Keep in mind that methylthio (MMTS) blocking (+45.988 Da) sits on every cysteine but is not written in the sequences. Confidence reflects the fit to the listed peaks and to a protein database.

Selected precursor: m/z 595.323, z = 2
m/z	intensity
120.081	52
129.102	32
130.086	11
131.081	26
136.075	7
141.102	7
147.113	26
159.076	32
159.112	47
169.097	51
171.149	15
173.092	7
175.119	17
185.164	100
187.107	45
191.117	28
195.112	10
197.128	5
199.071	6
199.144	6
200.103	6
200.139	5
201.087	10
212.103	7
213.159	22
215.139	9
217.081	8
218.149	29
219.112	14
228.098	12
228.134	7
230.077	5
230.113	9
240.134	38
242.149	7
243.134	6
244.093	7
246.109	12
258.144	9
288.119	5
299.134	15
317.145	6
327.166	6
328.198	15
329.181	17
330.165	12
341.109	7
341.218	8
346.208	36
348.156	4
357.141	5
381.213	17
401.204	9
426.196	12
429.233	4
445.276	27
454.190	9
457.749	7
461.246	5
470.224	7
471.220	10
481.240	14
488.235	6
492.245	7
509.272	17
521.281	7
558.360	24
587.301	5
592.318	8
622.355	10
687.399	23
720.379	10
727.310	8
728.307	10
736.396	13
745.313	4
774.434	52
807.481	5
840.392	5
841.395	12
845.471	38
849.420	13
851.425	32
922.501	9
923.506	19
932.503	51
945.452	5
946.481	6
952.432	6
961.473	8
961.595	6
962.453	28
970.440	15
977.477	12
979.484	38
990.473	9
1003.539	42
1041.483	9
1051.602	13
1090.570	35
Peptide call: VSASASELVQAK, firm, 99%
Elemental formula: C50H88N14O19 | Calculated monoisotopic mass: 1188.6350 Da | Bonds covered: 11 of 11 | From protein: Pyruvate dehydrogenase E1 component subunit alpha (AXG93_1052s1020, A0A176VU04) | Location: 64-75 | Neutral mass: 1188.631 Da | Order not fixed by the main ion series: none
Explained peaks:
m/z 129.102: y1-H2O
m/z 130.086: y1-NH3
m/z 147.113: y1
m/z 159.112: a2
m/z 169.097: b2-H2O
m/z 187.107: b2
m/z 200.139: y2-H2O
m/z 212.103: internal ASA-H2O
m/z 218.149: y2
m/z 228.098: internal SAS-H2O
m/z 230.113: internal ASA
m/z 240.134: b3-H2O
m/z 246.109: internal SAS
m/z 258.144: b3
m/z 288.119: internal ASE
m/z 317.145: internal SASA
m/z 327.166: b4-H2O
m/z 328.198: y3-H2O
m/z 329.181: y3-NH3
m/z 330.165: internal SEL
m/z 341.218: internal LVQ
m/z 346.208: y3
m/z 401.204: internal ASEL
m/z 429.233: internal SELV
m/z 445.276: y4
m/z 457.749: y9-H2O 2+
m/z 558.360: y5
m/z 687.399: y6
m/z 774.434: y7
m/z 845.471: y8
m/z 932.503: y9
m/z 1003.539: y10
m/z 1090.570: y11

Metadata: Origin (species): Marchantia polymorpha. Enzyme used for proteolysis: trypsin. The spectra come from Orbitrap Exploris 480, and fragmentation was by HCD.